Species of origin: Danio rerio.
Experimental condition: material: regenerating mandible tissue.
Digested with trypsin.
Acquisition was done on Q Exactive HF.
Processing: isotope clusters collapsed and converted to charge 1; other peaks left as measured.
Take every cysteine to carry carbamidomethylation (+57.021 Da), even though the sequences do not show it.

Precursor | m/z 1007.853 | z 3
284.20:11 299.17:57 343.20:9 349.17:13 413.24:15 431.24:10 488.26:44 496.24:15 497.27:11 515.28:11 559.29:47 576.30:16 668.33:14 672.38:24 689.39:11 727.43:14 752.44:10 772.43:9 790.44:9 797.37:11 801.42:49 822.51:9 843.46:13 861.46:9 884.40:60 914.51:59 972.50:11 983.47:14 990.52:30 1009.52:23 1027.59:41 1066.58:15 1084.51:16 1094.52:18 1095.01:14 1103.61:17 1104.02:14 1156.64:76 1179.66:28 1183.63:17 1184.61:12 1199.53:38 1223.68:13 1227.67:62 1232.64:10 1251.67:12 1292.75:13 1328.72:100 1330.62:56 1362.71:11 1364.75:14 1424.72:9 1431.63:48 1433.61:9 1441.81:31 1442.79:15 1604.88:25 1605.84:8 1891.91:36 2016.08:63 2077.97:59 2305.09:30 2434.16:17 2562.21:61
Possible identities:
* NALPYPLGPNTILLITMDTVSETAFDSK | secure, 99%
Modified residues: none | Monoisotopic mass: 3020.5416 Da | Backbone bonds with an ion: 14 of 27 | Taxon: Danio rerio | Precursor neutral mass: 3020.537 Da
Fragment matches:
284.20 11 n/a
299.17 57 b3
343.20 9 n/a
349.17 13 y3
413.24 15 n/a
431.24 10 n/a
488.26 44 n/a
496.24 15 y4
497.27 11 n/a
515.28 11 n/a
559.29 47 b5
576.30 16 n/a
668.33 14 y6
672.38 24 n/a
689.39 11 n/a
727.43 14 n/a
752.44 10 n/a
772.43 9 n/a
790.44 9 n/a
797.37 11 y7
801.42 49 n/a
822.51 9 n/a
843.46 13 n/a
861.46 9 n/a
884.40 60 y8
914.51 59 n/a
972.50 11 n/a
983.47 14 y9
990.52 30 n/a
1009.52 23 n/a
1027.59 41 n/a
1066.58 15 n/a
1084.51 16 y10
1094.52 18 n/a
1095.01 14 n/a
1103.61 17 n/a
1104.02 14 n/a
1156.64 76 n/a
1179.66 28 n/a
1183.63 17 y22^2
1184.61 12 n/a
1199.53 38 y11
1223.68 13 a12
1227.67 62 n/a
1232.64 10 n/a
1251.67 12 b12
1292.75 13 n/a
1328.72 100 n/a
1330.62 56 n/a
1362.71 11 n/a
1364.75 14 b13
1424.72 9 n/a
1431.63 48 y13
1433.61 9 n/a
1441.81 31 n/a
1442.79 15 n/a
1604.88 25 n/a
1605.84 8 n/a
1891.91 36 n/a
2016.08 63 n/a
2077.97 59 n/a
2305.09 30 n/a
2434.16 17 n/a
2562.21 61 n/a